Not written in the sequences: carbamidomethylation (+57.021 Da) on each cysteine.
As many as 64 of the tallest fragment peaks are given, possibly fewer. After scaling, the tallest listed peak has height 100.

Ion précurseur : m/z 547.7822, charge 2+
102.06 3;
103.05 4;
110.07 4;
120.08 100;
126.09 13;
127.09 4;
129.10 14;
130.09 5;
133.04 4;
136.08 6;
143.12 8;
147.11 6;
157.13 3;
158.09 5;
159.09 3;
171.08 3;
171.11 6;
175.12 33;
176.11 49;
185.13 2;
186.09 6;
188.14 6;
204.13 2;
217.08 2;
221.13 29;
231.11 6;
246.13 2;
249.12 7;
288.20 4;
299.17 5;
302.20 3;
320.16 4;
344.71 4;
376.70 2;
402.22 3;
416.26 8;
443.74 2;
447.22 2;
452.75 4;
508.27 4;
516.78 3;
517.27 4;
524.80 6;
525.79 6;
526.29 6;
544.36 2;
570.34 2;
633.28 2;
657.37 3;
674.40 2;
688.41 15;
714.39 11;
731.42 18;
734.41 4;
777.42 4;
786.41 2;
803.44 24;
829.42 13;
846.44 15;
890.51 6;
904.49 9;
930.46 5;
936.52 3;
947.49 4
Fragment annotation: none made
Match: no confident match

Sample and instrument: Taxon: Phaeodactylum tricornutum. Sample details: strain: Pt1 CCMP2561; material: cells; time: 7 days. Peptides were produced with trypsin as the protease. Fragmentation: HCD; instrument: Q Exactive HF.